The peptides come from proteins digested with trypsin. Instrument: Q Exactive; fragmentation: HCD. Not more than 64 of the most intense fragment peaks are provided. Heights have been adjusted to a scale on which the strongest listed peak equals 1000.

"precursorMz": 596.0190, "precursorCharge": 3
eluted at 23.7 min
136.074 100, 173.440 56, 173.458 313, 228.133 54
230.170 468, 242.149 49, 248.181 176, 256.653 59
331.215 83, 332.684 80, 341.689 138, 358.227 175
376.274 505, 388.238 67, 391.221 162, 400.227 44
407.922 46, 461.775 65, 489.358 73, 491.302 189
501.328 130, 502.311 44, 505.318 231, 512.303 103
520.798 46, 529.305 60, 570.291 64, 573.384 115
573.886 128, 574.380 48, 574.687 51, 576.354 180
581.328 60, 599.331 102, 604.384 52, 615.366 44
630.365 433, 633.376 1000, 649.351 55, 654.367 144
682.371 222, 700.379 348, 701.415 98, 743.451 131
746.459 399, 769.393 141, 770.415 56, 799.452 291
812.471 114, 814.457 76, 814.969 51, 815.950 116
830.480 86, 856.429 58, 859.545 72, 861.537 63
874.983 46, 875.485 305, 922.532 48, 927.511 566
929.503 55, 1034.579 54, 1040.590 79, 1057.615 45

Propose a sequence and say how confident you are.
[TMT6plex]-QPGSTVQILGAEK[TMT6plex]
Reliability: 99%

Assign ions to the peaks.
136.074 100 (none), 173.440 56 (none), 173.458 313 (none), 228.133 54 (int VQ)
230.170 468 (tag ion), 242.149 49 (int QI), 248.181 176 (none), 256.653 59 (none)
331.215 83 (none), 332.684 80 (none), 341.689 138 (none), 358.227 175 (b(1))
376.274 505 (y(1)), 388.238 67 (none), 391.221 162 (none), 400.227 44 (none)
407.922 46 (none), 461.775 65 (none), 489.358 73 (none), 491.302 189 (none)
501.328 130 (none), 502.311 44 (none), 505.318 231 (y(2)), 512.303 103 (b(3))
520.798 46 (none), 529.305 60 (none), 570.291 64 (int PGSTVQ), 573.384 115 (none)
573.886 128 (none), 574.380 48 (none), 574.687 51 (none), 576.354 180 (y(3))
581.328 60 (b(4)-H2O), 599.331 102 (b(4)), 604.384 52 (none), 615.366 44 (y(4)-H2O)
630.365 433 (none), 633.376 1000 (y(4)), 649.351 55 (none), 654.367 144 (none)
682.371 222 (b(5)-H2O), 700.379 348 (b(5)), 701.415 98 (none), 743.451 131 (none)
746.459 399 (y(5)), 769.393 141 (none), 770.415 56 (none), 799.452 291 (b(6))
812.471 114 (none), 814.457 76 (none), 814.969 51 (none), 815.950 116 (none)
830.480 86 (none), 856.429 58 (none), 859.545 72 (y(6)), 861.537 63 (none)
874.983 46 (none), 875.485 305 (none), 922.532 48 (none), 927.511 566 (b(7))
929.503 55 (none), 1034.579 54 (none), 1040.590 79 (b(8)), 1057.615 45 (none)